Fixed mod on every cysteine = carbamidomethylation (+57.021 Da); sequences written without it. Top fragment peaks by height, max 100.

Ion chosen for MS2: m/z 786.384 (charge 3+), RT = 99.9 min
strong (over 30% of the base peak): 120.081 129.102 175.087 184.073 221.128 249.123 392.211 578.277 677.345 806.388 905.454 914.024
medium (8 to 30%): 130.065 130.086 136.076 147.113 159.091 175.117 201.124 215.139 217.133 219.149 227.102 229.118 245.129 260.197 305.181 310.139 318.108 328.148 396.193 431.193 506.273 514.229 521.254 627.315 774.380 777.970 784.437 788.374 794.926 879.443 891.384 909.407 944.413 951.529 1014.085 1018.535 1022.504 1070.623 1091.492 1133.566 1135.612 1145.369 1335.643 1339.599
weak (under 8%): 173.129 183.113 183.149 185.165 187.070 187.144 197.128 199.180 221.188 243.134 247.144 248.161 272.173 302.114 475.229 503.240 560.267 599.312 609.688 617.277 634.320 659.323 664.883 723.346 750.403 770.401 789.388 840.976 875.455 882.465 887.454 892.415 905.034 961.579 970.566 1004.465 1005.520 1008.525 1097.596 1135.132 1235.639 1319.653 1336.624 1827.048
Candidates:
* TFFPETWIW[Oxidation]DLVEVGESGTK, probability 0.90
PTMs: oxidation on W9
Chemical formula: C111H157N23O34
Intensity explained: 59%
Backbone bonds with an ion: 15 of 19
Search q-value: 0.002
Measured neutral mass: 2356.130 Da
Order not fixed by the main ion series: T1-F2, P4-W7
Interpreted peaks: F immonium 120.081; y1-H2O+ 129.102; y1-NH3+ 130.086; y1+ 147.113; W immonium 159.091; internal-GE 187.070; internal-DL-CO 201.124; internal-FP-CO 217.133; a2+ 221.128; internal-PE 227.102; internal-DL 229.118; internal-FP 245.129; y2+ 248.161; b2+ 249.123; y3+ 305.181; internal-PET-H2O 310.139; internal-W[Oxidation]D 318.108; internal-PET 328.148; y4+ 392.211; b3+ 396.193; internal-IW[Oxidation]D 431.193; b4-H2O+ 475.229; y5-H2O+ 503.240; internal-PETW 514.229; y5+ 521.254; y6-H2O+ 560.267; y6+ 578.277; internal-PETWI 627.315; y12-H2O++ 659.323; y7+ 677.345; y8-H2O+ 788.374; y8+ 806.388; y9-H2O+ 887.454; y9+ 905.454; b7+ 909.407; y10+ 1018.535; b8+ 1022.504; y11+ 1133.566; y12+ 1335.643; b10+ 1339.599

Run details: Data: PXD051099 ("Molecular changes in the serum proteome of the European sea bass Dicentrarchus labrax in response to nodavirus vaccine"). The sample originates from Dicentrarchus labrax. Conditions of this sample: material: blood serum. Proteins were subjected to digestion with trypsin. Instrument of acquisition: Orbitrap Exploris 480.